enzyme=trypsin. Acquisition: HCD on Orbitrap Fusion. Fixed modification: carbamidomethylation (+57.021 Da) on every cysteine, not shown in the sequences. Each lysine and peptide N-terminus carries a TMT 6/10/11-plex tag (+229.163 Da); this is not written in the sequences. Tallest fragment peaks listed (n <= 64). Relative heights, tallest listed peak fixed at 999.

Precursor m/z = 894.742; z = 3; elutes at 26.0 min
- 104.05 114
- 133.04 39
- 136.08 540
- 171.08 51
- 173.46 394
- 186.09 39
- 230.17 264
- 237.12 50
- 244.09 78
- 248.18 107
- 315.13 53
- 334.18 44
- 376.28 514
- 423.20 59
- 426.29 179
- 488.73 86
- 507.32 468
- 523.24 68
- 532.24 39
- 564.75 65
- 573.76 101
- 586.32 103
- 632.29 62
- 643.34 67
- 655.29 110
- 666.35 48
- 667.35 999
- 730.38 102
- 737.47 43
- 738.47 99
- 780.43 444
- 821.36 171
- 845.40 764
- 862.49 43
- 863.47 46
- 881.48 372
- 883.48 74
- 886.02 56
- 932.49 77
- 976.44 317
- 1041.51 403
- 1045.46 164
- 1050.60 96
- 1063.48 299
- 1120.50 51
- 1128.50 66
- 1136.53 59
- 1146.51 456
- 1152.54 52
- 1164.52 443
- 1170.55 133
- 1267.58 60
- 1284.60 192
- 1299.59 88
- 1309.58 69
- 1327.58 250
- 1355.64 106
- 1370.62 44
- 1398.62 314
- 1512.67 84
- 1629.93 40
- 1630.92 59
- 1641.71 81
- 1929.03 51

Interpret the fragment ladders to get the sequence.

The precursor's neutral mass is 2681.204 Da, given m/z 894.742 and charge 3+.

Here is the y series, read from the C-terminus and starting from water plus a proton (19.018):
y1 376.28: +357.26 = K(+229.16)
y2 507.32: +131.04 = M
y3 667.35: +160.03 = C(+57.02)
y4 780.43: +113.08 = L/I
y5 881.48: +101.05 = T
y6 1041.51: +160.03 = C(+57.02)
y7 1170.55: +129.04 = E
y8 1284.60: +114.05 = N
y9 1355.64: +71.04 = A
Mass difference, last y ion to MH+: 1326.57 = an open gap

b series, read from the N-terminus, starting from a proton (1.007):
b2 426.29: +425.28 = a gap, perhaps P + V, after taking off the terminal +229.16
b3 586.32: +160.03 = C(+57.02)
b4 643.34: +57.02 = G
b5 730.38: +87.04 = S
b6 845.40: +115.02 = D
b7 976.44: +131.04 = M
b8 1063.48: +87.04 = S
b9 1164.52: +101.04 = T
b10 1327.58: +163.06 = Y
b11 1398.62: +71.04 = A
b12 1512.67: +114.05 = N
b13 1641.71: +129.04 = E

Together the steps give [425.28]CGSDMSTYANECTLCMK, with each open stretch written as its mass. Any L could be I.

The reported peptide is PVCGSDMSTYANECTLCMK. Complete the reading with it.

The gap of 425.28 is [+229.1629]-PV, calculated 425.284.
Calculated mass 2681.203 Da; observed 2681.204 Da.

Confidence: high
Identified fragments: 376.28 -> y1 +K; 507.32 -> y2 +M; 667.35 -> y3 +C; 334.18 -> y3²⁺; 780.43 -> y4 +L; 881.48 -> y5 +T; 1041.51 -> y6 +C; 1170.55 -> y7 +E; 1284.60 -> y8 +N; 1355.64 -> y9 +A; 426.29 -> b2 +PV; 586.32 -> b3 +C; 643.34 -> b4 +G; 730.38 -> b5 +S; 845.40 -> b6 +D; 976.44 -> b7 +M; 1063.48 -> b8 +S; 1164.52 -> b9 +T; 1327.58 -> b10 +Y; 1398.62 -> b11 +A; 1512.67 -> b12 +N; 1641.71 -> b13 +E; 863.47 -> y5-H2O; 1152.54 -> y7-H2O; 1045.46 -> b8-H2O; 1146.51 -> b9-H2O; 1309.58 -> b10-H2O; 1136.53 -> a9; 1299.59 -> a10; 1370.62 -> a11; 186.09 -> int(AN); 244.09 -> int(NE); 315.13 -> int(ANE); 104.05 -> immonium M; 133.04 -> immonium C(cam); 136.08 -> immonium Y; 230.17 -> whole tag